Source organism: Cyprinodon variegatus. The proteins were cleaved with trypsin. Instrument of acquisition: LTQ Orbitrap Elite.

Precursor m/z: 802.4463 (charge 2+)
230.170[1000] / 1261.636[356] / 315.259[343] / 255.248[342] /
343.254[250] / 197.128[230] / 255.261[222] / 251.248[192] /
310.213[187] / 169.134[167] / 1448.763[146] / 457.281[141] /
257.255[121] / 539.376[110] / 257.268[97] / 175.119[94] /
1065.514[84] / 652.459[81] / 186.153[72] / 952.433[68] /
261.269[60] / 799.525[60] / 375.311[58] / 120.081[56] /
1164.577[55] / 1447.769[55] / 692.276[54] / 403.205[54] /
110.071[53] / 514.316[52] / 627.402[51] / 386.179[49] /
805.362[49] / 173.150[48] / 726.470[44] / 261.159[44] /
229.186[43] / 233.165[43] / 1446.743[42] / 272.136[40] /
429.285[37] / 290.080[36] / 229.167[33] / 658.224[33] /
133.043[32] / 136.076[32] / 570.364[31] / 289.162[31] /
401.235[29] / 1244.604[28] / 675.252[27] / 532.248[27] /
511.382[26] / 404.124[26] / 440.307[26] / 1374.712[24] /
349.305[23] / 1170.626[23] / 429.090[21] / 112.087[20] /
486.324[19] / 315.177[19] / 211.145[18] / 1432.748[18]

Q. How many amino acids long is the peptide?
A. Residues: 11.

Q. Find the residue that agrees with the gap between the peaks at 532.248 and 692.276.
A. Here the gap is 160.028, a match for cysteine (C) with carbamidomethylation with its residue mass of 160.031.

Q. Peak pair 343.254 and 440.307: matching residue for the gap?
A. Measured gap 97.053 versus residue mass 97.053: a match to proline (P).

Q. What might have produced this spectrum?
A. [TMT6plex]-LPVIFIC[Carbamidomethyl]ENNR
Probability: 0.99

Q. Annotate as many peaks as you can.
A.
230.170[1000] tag ion / 1261.636[356] y(10) / 315.259[343] a(1) / 255.248[342] unknown /
343.254[250] b(1) / 197.128[230] unknown / 255.261[222] unknown / 251.248[192] unknown /
310.213[187] int(PVI) / 169.134[167] unknown / 1448.763[146] unknown / 457.281[141] int(PVIF) /
257.255[121] unknown / 539.376[110] b(3) / 257.268[97] unknown / 175.119[94] y(1) /
1065.514[84] y(8) / 652.459[81] b(4) / 186.153[72] unknown / 952.433[68] y(7) /
261.269[60] unknown / 799.525[60] b(5) / 375.311[58] unknown / 120.081[56] immonium F /
1164.577[55] y(9) / 1447.769[55] unknown / 692.276[54] y(5) / 403.205[54] y(3) /
110.071[53] unknown / 514.316[52] unknown / 627.402[51] unknown / 386.179[49] y(3)-NH3 /
805.362[49] y(6) / 173.150[48] unknown / 726.470[44] unknown / 261.159[44] unknown /
229.186[43] unknown / 233.165[43] unknown / 1446.743[42] unknown / 272.136[40] y(2)-NH3 /
429.285[37] unknown / 290.080[36] unknown / 229.167[33] unknown / 658.224[33] unknown /
133.043[32] immonium C(cam) / 136.076[32] unknown / 570.364[31] int(PVIFI) / 289.162[31] y(2) /
401.235[29] unknown / 1244.604[28] y(10)-NH3 / 675.252[27] y(5)-NH3 / 532.248[27] y(4) /
511.382[26] a(3) / 404.124[26] int(C[Carbamidomethyl]EN) / 440.307[26] b(2) / 1374.712[24] unknown /
349.305[23] unknown / 1170.626[23] unknown / 429.090[21] unknown / 112.087[20] immonium R-NH3 /
486.324[19] unknown / 315.177[19] unknown / 211.145[18] unknown / 1432.748[18] unknown

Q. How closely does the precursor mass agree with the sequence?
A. theoretical_mz=802.4450; error=+1.6 ppm.

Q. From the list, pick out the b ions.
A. b1, b2, b3, b4 and b5.